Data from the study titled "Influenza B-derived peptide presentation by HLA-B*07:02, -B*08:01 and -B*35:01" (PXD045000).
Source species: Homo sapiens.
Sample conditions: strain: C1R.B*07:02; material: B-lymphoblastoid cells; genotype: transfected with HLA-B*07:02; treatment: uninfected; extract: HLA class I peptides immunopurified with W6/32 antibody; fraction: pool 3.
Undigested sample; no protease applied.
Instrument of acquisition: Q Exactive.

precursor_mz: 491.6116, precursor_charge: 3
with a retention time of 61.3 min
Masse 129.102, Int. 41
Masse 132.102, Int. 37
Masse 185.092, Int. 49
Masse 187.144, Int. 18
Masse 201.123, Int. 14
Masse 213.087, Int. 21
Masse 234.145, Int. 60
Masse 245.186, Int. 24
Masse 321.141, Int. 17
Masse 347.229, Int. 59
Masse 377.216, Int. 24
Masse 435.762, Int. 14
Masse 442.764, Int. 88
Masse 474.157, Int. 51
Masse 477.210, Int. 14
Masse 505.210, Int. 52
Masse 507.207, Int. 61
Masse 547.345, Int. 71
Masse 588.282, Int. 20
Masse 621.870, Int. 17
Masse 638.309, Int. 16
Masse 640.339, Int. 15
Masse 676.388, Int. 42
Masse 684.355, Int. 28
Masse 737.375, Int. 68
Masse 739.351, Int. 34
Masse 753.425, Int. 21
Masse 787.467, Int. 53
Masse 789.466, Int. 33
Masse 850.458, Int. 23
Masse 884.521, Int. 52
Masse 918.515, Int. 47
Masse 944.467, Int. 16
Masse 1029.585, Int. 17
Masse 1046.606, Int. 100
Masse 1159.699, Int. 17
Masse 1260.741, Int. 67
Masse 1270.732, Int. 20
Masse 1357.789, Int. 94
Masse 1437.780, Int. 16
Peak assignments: 234.15: y2; 347.23: y3; 547.35: y5; 676.39: y6; 789.47: y7; 918.52: y8; 1046.61: y9; 1159.70: y10; 1260.74: y11; 1357.79: y12; 213.09: b2; 684.36: b6; 129.10: y1-H2O; 1029.59: y9-NH3; 621.87: y11-H2O++; 185.09: a2; 201.12: int SI
Best candidate: DPTIKELESIISK
Estimated confidence: high, 99%
Modified residues: none
Chemical formula: C65H113N15O23
Calculated mass: 1471.8134 Da
Precursor mass error: -0.3 ppm
Matched intensity: 51%
Bonds covered: 10 of 12
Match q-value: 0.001
From protein: ADP-ribosyl cyclase/cyclic ADP-ribose hydrolase 1 (CD38, P28907)
Residues: 256-268
Observed mass: 1471.813 Da